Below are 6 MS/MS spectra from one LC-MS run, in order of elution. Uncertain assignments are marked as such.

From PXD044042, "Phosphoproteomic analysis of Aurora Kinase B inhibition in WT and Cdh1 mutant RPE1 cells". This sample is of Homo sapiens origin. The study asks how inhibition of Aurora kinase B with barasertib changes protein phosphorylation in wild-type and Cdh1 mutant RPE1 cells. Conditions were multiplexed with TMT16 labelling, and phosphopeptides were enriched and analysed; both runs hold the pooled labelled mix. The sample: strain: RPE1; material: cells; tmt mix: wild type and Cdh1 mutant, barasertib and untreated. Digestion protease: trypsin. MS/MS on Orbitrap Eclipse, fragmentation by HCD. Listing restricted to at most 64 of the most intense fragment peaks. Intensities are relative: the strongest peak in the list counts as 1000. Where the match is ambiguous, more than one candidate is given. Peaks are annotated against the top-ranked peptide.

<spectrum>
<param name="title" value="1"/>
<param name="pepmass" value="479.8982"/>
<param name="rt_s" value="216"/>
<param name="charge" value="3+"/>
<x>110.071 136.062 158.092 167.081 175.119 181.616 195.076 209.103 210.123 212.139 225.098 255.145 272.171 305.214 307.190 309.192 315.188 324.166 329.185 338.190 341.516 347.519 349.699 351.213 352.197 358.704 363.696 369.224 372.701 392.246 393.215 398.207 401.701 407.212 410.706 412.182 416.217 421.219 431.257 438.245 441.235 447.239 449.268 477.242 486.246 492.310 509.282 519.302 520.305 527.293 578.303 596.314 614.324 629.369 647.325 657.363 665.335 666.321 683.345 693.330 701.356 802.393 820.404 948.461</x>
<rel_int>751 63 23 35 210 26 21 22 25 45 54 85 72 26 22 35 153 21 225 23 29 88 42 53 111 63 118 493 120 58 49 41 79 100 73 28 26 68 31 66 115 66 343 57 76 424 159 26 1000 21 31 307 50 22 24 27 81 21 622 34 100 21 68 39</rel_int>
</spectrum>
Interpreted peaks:
110.071 → imm. H
158.092 → y1-NH3
175.119 → y1
209.103 → internal AH
255.145 → y2-NH3
272.171 → y2
305.214 → tag ion
329.185 → b4 2+
351.213 → y3-H2O
352.197 → y3-NH3
363.696 → b5-H3PO4 2+
369.224 → y3
392.246 → b1
407.212 → b6-H3PO4 2+
410.706 → y8-H3PO4 2+
431.257 → b2-H2O
438.245 → y4-H2O
447.239 → p-H3PO4 3+
449.268 → b2
486.246 → b8-H3PO4 2+
492.310 → a3
509.282 → y5-H2O
520.305 → b3
527.293 → y5
596.314 → y6-H2O
614.324 → y6
629.369 → a4
657.363 → b4
683.345 → y7-H3PO4
820.404 → y8-H3PO4
948.461 → y10-H3PO4
Putative peptide: (+304.21)-SGAHS(+79.97)SASPPR - doubtful; alternatively (+304.21)-SGAHSSAS(+79.97)PPR - doubtful; alternatively (+304.21)-SGAHSS(+79.97)ASPPR - doubtful
The doubt is over which residue is modified.
Species: Homo sapiens
Measured neutral mass: 1436.673 Da

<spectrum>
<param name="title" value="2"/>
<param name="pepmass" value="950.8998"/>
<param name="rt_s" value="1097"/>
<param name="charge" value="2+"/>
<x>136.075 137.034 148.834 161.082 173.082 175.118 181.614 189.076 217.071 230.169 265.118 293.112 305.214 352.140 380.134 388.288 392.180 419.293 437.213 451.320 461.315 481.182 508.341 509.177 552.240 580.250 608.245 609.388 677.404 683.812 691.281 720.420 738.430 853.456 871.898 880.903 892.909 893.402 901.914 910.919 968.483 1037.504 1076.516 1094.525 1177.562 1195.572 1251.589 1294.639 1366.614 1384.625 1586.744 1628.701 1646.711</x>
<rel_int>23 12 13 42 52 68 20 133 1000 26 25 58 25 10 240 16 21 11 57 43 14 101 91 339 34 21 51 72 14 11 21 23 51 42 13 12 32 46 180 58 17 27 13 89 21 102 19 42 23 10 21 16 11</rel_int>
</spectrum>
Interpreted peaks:
175.118 → y1
305.214 → tag ion
437.213 → y3
461.315 → b1
552.240 → y4
677.404 → b3-H3PO4
683.812 → b10-H3PO4 2+
901.914 → p-H3PO4 2+
1251.589 → b9-H3PO4
1366.614 → b10-H3PO4
1628.701 → b12-H3PO4
Putative peptide: (+304.21)-RFS(+79.97)SGGEEDDFDR - tentative; alternatively (+304.21)-RFSS(+79.97)GGEEDDFDR - doubtful
The doubt is over which residue is modified.
Species: Homo sapiens
Measured neutral mass: 1899.785 Da

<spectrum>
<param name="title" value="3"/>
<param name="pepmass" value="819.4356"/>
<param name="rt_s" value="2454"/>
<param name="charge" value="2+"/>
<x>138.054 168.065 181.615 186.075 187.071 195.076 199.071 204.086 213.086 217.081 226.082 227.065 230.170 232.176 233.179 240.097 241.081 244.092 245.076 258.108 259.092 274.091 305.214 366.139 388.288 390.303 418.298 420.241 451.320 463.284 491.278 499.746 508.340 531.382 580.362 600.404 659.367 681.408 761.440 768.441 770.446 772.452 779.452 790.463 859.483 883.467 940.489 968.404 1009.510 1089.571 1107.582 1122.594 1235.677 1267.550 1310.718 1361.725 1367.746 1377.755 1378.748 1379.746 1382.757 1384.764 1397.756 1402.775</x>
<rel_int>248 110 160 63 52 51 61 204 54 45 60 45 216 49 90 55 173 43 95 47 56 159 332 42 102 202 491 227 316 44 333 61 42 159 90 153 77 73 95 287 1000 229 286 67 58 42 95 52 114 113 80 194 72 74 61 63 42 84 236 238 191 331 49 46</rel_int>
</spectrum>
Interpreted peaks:
305.214 → tag ion
390.303 → a1
418.298 → b1
451.320 → y1
531.382 → b2
580.362 → y2
600.404 → b3-H3PO4
681.408 → y3
768.441 → y4
770.446 → p-H3PO4 2+
772.452 → b5-H3PO4
859.483 → b6-H3PO4
883.467 → y5
940.489 → y6
1009.510 → y7-H3PO4
1089.571 → b8-H3PO4
1122.594 → y8-H3PO4
Putative peptide: (+304.21)-LLS(+79.97)GDSTEK(+304.21) - confident
Chemical formula: C55[13C]14H119N12[15N]4O26P
Species: Homo sapiens
Measured neutral mass: 1636.857 Da

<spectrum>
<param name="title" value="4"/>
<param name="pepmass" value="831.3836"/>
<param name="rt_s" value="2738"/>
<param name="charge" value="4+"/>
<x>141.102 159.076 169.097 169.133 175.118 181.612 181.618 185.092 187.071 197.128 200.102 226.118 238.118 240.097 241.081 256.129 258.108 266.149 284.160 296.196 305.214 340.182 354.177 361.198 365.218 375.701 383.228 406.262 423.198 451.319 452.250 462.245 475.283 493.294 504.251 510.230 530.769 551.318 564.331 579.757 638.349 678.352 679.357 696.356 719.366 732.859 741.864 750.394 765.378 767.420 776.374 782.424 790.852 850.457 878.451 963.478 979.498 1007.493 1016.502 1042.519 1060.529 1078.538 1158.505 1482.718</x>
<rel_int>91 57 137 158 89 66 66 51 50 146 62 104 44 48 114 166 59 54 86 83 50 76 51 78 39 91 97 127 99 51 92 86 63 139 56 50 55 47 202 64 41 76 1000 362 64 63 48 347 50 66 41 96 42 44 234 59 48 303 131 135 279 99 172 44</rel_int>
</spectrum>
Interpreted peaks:
141.102 → internal PA-CO
159.076 → internal SA
169.097 → internal PA
169.133 → internal PV-CO
175.118 → y1
185.092 → internal SP
187.071 → internal AD
197.128 → internal PV
200.102 → internal AQ
226.118 → internal PQ
238.118 → internal PAS-H2O
240.097 → internal QE-H2O
256.129 → internal PAS
258.108 → internal QE
266.149 → internal SPV-H2O
284.160 → internal SPV
296.196 → internal PVV
305.214 → tag ion
354.177 → internal PQQ
361.198 → y2
383.228 → internal SPVV
406.262 → b1
452.250 → internal PASPV
462.245 → y3
475.283 → b2-H2O
493.294 → b2
530.769 → y9-H3PO4 2+
551.318 → internal PASPVV
564.331 → b3
579.757 → y9 2+
678.352 → y5-H2O
679.357 → b4
696.356 → y5
750.394 → b5
765.378 → y6-H3PO4
790.852 → y13-H3PO4 2+
850.457 → a6
878.451 → b6
963.478 → y8-H3PO4
979.498 → a7
1007.493 → b7
1060.529 → y9-H3PO4
1158.505 → y9
Putative peptide: (+304.21)-TSADAQEPASPVVSPQQS(+79.97)PPTS(+79.97)PHTWR - fairly confident
Chemical formula: C131[13C]7H215N37[15N]2O52P2
Species: Homo sapiens
Measured neutral mass: 3321.505 Da

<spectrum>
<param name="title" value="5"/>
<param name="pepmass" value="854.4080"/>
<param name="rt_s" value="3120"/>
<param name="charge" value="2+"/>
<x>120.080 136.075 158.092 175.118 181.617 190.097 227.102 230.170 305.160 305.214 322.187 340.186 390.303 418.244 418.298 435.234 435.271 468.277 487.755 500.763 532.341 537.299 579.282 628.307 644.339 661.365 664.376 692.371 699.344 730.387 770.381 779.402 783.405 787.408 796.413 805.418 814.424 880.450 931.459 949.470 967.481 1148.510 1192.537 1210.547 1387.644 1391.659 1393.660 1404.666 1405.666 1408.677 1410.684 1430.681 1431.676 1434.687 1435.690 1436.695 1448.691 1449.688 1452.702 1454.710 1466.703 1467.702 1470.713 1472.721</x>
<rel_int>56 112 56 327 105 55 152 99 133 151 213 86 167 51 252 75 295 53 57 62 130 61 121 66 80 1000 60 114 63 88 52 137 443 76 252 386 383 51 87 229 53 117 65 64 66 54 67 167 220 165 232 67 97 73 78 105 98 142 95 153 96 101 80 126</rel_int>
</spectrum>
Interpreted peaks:
120.080 → imm. F
158.092 → y1-NH3
175.118 → y1
227.102 → internal PE
305.160 → y2-NH3
305.214 → tag ion
322.187 → y2
340.186 → internal PEI
390.303 → a1
418.244 → y3-NH3
418.298 → b1
435.271 → y3
532.341 → b2
644.339 → y5-NH3
661.365 → y5
664.376 → a3
692.371 → b3
730.387 → y6-H3PO4
779.402 → b4
805.418 → p-H3PO4 2+
880.450 → b5
949.470 → b6-H3PO4
1192.537 → y10-H3PO4
Putative peptide: (+304.21)-LNC(+57.02)STS(+79.97)PEIFR - confident
Chemical formula: C64[13C]7H116N17[15N]2O25PS
Species: Homo sapiens
Measured neutral mass: 1706.801 Da

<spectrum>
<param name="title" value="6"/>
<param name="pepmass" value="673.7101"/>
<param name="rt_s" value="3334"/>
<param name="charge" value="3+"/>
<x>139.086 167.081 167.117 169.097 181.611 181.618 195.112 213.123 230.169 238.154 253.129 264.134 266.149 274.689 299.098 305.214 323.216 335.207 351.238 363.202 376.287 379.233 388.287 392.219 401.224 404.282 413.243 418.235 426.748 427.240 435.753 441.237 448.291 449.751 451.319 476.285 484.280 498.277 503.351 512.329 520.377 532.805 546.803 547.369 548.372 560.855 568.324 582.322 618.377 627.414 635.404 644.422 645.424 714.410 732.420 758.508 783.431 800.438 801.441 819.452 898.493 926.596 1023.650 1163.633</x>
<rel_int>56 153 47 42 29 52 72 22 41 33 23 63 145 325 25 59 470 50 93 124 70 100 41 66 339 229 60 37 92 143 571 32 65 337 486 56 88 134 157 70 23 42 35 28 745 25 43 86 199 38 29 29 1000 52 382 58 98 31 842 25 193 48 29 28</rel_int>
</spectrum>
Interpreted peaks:
167.117 → internal PP-CO
169.097 → internal PA
195.112 → internal PP
266.149 → internal PPA
274.689 → y2 2+
305.214 → tag ion
323.216 → y3 2+
363.202 → internal PPPA
376.287 → a1
379.233 → internal PPAL
404.282 → b1
451.319 → y1
476.285 → internal PPPAL
503.351 → b2
512.329 → y7 2+
548.372 → y2
560.855 → y8 2+
618.377 → b3
627.414 → y3-H2O
645.424 → y3
714.410 → b4-H2O
732.420 → b4
758.508 → y4
801.441 → b5-H3PO4
898.493 → b6-H3PO4
926.596 → y6
1023.650 → y7
1163.633 → b9-H3PO4
Putative peptide: (+304.21)-VVDNS(+79.97)PPPALPPK(+304.21) - confident
Chemical formula: C77[13C]14H150N17[15N]4O27P
Species: Homo sapiens
Measured neutral mass: 2018.108 Da